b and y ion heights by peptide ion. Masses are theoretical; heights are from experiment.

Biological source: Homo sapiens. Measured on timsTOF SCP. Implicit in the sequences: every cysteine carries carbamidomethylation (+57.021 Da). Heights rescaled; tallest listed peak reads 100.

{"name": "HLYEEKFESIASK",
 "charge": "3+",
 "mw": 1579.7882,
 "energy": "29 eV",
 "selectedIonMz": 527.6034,
 "MZ": [543.256, 251.150, 638.814, 665.830, 305.182, 582.272, 634.341, 414.214, 505.298, 391.208, 418.266, 538.756, 474.235, 781.409, 800.394, 584.298, 234.145, 672.299],
 "rel": [100.00, 79.44, 73.29, 50.00, 47.95, 43.85, 43.85, 41.77, 41.77, 36.30, 35.62, 34.94, 31.52, 29.44, 28.76, 25.34, 23.97, 6.16],
 "ion": ["b4", "b2", "b10 2+", "y11 2+", "y3", "b9 2+", "y6", "b3", "y5", "y7 2+", "y4", "b8 2+", "b7 2+", "y7", "b6", "y10 2+", "y2", "b5"]}

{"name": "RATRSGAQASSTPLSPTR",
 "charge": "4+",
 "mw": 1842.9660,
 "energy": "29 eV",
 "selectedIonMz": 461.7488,
 "MZ": [771.436, 373.219, 493.760, 450.244, 573.336, 537.276, 629.348, 460.251, 670.388, 899.481, 335.698, 587.800],
 "rel": [100.00, 97.90, 91.65, 86.47, 84.38, 64.60, 54.15, 51.03, 43.75, 32.30, 29.17, 10.42],
 "ion": ["y7", "y3", "b10 2+", "b9 2+", "y5", "b11 2+", "b6", "y4", "y6", "b9", "y6 2+", "b12 2+"]}

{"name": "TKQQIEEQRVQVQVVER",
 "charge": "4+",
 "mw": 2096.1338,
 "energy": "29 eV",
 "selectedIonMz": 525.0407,
 "MZ": [403.230, 502.298, 364.701, 630.357, 620.836, 304.162, 749.902, 478.780, 571.302, 556.830, 685.381, 429.222, 486.267, 798.429, 857.484, 620.860, 358.208, 599.351, 734.399, 934.503, 956.552, 230.150, 870.474, 728.394, 806.444, 684.865, 729.425],
 "rel": [100.00, 86.77, 76.81, 69.53, 68.90, 64.89, 64.89, 60.25, 58.30, 56.93, 55.62, 48.34, 47.68, 47.02, 45.70, 45.04, 41.72, 37.74, 36.43, 36.43, 31.13, 27.15, 25.83, 22.52, 17.22, 15.23, 12.59],
 "ion": ["y3", "y4", "b6 2+", "y5", "b10 2+", "y2", "y12 2+", "y8 2+", "b9 2+", "y9 2+", "y11 2+", "b7 2+", "b4", "b13 2+", "y7", "y10 2+", "b3", "b5", "b12 2+", "y15 2+", "y8", "b2", "y14 2+", "b6", "y13 2+", "b11 2+", "y6"]}